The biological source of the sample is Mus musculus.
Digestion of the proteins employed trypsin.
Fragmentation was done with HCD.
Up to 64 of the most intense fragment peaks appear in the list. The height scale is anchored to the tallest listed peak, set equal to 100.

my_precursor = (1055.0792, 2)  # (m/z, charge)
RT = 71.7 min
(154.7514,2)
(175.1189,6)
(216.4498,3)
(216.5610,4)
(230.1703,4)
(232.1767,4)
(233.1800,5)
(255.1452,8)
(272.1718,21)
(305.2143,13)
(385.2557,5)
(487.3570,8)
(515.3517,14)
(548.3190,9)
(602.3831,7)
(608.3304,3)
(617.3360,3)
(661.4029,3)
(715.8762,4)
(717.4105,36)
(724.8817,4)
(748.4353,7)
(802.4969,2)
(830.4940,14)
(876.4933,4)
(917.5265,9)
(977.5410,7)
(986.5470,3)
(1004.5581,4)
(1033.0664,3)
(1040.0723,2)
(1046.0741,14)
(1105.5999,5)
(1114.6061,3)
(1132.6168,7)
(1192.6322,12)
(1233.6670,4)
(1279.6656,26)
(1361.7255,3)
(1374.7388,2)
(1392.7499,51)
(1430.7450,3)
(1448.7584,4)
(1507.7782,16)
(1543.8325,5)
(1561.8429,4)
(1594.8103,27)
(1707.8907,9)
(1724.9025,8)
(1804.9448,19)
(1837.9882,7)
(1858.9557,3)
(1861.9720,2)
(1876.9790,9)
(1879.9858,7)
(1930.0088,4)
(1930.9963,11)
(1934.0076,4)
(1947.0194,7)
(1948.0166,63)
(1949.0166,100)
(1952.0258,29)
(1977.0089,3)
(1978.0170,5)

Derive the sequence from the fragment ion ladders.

With m/z 1055.0792 and charge 2+, the precursor has a neutral mass of 2108.144 Da.

y-ion series, C-terminus onward, starting at 19.018 (water plus a proton):
y1 175.1189: +156.1011 = R
y2 272.1718: +97.0529 = P
y3 385.2557: +113.0839 = L/I
y4 548.3190: +163.0633 = Y
y5 661.4029: +113.0839 = L/I
y6 748.4353: +87.0324 = S
y7 876.4933: +128.0580 = Q
y8 977.5410: +101.0477 = T
y9 1105.5999: +128.0589 = Q
y10 1192.6322: +87.0323 = S
y11 1279.6656: +87.0334 = S
y12 1392.7499: +113.0843 = L/I
y13 1507.7782: +115.0283 = D
y14 1594.8103: +87.0321 = S
y15 1707.8907: +113.0804 = L/I
Whole peptide (MH+) minus the last y ion: 401.26 = P with the terminal +304.21

b ions: N-terminus first, starting mass one proton (1.007):
b2 515.3517: +514.3444 = a gap that could be L/I + P, after taking off the terminal +304.21
b3 602.3831: +87.0314 = S
b4 717.4105: +115.0274 = D
b5 830.4940: +113.0835 = L/I
b6 917.5265: +87.0325 = S
b7 1004.5581: +87.0316 = S
b8 1132.6168: +128.0587 = Q
b9 1233.6670: +101.0502 = T
b10 1361.7255: +128.0585 = Q
b11 1448.7584: +87.0329 = S
b12 1561.8429: +113.0845 = L/I
b13 1724.9025: +163.0596 = Y
b14 1837.9882: +113.0857 = L/I
Subtracting water and the last b ion from MH+: 253.15 = a gap that could be P + R

Match: [TMTpro]-PLSDISSQTQSIYIPR, calculated mass 2108.144 Da. Telling L from I takes more than these masses.

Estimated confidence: very strong
Assigned peaks: y1 = 175.1189, y2-NH3 = 255.1452, y2 = 272.1718, cleaved tag = 305.2143, y3 = 385.2557, a2 = 487.3570, b2 = 515.3517, y4 = 548.3190, b3 = 602.3831, y5 = 661.4029, b4 = 717.4105, y6 = 748.4353, a5 = 802.4969, b5 = 830.4940, y7 = 876.4933, b6 = 917.5265, y8 = 977.5410, b7-H2O = 986.5470, b7 = 1004.5581, prec-H2O++ = 1046.0741, y9 = 1105.5999, b8-H2O = 1114.6061, b8 = 1132.6168, y10 = 1192.6322, b9 = 1233.6670, y11 = 1279.6656, b10 = 1361.7255, y12-H2O = 1374.7388, y12 = 1392.7499, b11-H2O = 1430.7450, b11 = 1448.7584, y13 = 1507.7782, b12-H2O = 1543.8325, b12 = 1561.8429, y14 = 1594.8103, y15 = 1707.8907, b13 = 1724.9025, b14 = 1837.9882